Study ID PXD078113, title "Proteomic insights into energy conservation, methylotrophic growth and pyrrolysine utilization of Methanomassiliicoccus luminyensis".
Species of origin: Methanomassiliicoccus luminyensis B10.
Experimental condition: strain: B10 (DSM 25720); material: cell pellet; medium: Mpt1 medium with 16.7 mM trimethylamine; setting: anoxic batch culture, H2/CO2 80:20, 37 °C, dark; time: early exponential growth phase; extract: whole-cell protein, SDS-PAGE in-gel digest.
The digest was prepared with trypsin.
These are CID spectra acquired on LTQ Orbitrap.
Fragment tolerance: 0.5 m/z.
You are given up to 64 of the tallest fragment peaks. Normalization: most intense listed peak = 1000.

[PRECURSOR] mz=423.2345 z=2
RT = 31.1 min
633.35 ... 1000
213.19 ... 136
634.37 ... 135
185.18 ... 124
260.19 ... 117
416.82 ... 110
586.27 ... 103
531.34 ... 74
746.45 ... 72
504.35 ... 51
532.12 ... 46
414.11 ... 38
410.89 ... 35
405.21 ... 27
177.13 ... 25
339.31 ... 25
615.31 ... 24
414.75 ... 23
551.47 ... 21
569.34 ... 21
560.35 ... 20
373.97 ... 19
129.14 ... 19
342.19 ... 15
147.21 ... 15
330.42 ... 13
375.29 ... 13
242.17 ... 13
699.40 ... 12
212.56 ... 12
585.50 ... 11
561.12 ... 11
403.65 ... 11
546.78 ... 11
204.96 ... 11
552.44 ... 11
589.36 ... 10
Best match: VLEDEIK, 95%
PTMs: none; Calculated monoisotopic mass: 844.4542 Da; Error: +0.3 ppm; Cleavages seen: 5 of 6
Annotated peaks: a2 = 185.18, b2 = 213.19, y2 = 260.19, y4 = 504.35, b5 = 586.27, y5-H2O = 615.31, y5 = 633.35, y5 M+1 = 634.37, b6 = 699.40, y6 = 746.45